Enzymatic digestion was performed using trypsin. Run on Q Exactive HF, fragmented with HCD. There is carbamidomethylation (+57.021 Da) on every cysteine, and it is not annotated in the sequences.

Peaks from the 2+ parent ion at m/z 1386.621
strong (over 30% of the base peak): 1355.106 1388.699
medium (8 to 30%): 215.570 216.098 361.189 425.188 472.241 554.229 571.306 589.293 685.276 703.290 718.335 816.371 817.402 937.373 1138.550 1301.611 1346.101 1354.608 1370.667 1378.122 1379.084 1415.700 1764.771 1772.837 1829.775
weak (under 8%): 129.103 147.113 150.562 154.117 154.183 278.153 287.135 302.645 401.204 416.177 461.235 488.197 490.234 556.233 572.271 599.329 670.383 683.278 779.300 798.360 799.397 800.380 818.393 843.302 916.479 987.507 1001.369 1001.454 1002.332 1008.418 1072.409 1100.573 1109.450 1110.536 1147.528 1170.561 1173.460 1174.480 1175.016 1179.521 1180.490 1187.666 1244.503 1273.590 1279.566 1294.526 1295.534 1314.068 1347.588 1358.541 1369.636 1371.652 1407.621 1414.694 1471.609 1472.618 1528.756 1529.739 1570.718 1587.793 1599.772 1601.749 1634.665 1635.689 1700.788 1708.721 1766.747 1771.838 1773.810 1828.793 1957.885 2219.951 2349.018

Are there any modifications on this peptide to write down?
Yes. Mods: oxidation on M23.

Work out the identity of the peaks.
y1 +K = 147.11, y2 +M = 278.15, y3 +M[Oxidation] = 425.19, y4 +E = 554.23, y5 +E = 683.28, y6 +C = 843.30, y8 +GT = 1001.37, y9 +A = 1072.41, y10 +T = 1173.46, y11 +A = 1244.50, y12 +N = 1358.54, y13 +L = 1471.61, y14 +Y = 1634.67, b2 +SQ = 216.10, b3 +A = 287.14, b4 +E = 416.18, b7 +TGE = 703.29, b8 +I = 816.37, b11 +KGH = 1138.55, b12 +Y = 1301.61, b13 +L = 1414.69, b14 +N = 1528.76, b15 +A = 1599.77, b15 2+ = 800.38, b17 +TA = 1771.84, y1-H2O = 129.10, y3-CH4SO = 361.19, y4-CH4SO = 490.23, y6-CH4SO = 779.30, y8-CH4SO = 937.37, y9-CH4SO = 1008.42, y11-CH4SO = 1180.49, y13-CH4SO = 1407.62, y16-CH4SO = 1764.77, b6-H2O = 556.23, b7-H2O = 685.28, b8-H2O = 798.36, internal TGEI = 401.20, b13 isotope = 1415.70, y13 isotope = 1472.62, b17 isotope = 1772.84

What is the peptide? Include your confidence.
  SQAETGEIKGHYLNATAGTCEEM[Oxidation]MK - fairly high, 90%
  SQAETGEIKGHYLNATAGTCEEMM[Oxidation]K - very low, 10%

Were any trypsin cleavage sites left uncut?
Yes: after K9 (1 in all).